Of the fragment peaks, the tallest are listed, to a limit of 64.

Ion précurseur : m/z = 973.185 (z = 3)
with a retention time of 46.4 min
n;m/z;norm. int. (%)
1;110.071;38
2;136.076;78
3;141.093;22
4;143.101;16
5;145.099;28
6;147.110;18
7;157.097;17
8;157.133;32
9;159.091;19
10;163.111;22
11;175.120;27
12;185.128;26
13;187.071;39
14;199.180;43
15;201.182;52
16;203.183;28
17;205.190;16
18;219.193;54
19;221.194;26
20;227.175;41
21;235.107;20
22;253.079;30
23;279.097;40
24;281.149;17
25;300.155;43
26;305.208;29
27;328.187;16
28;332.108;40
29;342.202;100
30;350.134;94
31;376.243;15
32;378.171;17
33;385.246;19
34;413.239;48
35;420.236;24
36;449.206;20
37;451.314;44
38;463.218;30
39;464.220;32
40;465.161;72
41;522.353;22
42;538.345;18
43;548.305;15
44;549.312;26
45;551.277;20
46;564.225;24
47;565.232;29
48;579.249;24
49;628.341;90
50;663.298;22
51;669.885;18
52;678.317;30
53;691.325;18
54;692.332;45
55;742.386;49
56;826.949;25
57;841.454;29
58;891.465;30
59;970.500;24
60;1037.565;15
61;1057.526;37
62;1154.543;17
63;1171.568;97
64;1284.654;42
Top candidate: [+304.2054]-MDK[+304.2054]VQQAQDEVAEWEAK[+304.2054] 90%
Mods: an iTRAQ 8-plex tag on the N-terminus, an iTRAQ 8-plex tag on K3 and an iTRAQ 8-plex tag on K17
Elemental formula: C106[13C]21H205N32[15N]3O40S
Calculated monoisotopic mass: 2916.5419 Da
Intensity explained: 9%
Bonds covered: 7 of 16
From protein: Sorting nexin-2 (C7M84_008684, A0A3R7PPB6)
Position in protein: 688-704
Taxon: Penaeus vannamei
Measured neutral mass: 2916.533 Da
Peaks accounted for:
159.09 → Imm-W
451.31 → y1
522.35 → y2
551.28 → b2
669.89 → b6++
826.95 → b9++
891.47 → b10++
1037.57 → y6

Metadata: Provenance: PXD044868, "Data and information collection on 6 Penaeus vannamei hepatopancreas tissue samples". Species of origin: Penaeus vannamei. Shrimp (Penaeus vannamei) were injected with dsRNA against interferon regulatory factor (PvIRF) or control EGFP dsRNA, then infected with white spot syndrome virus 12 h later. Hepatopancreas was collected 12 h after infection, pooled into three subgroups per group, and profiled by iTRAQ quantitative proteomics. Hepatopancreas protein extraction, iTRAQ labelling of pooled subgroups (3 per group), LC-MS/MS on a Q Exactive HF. Protease used: trypsin. Data acquired on Q Exactive HF.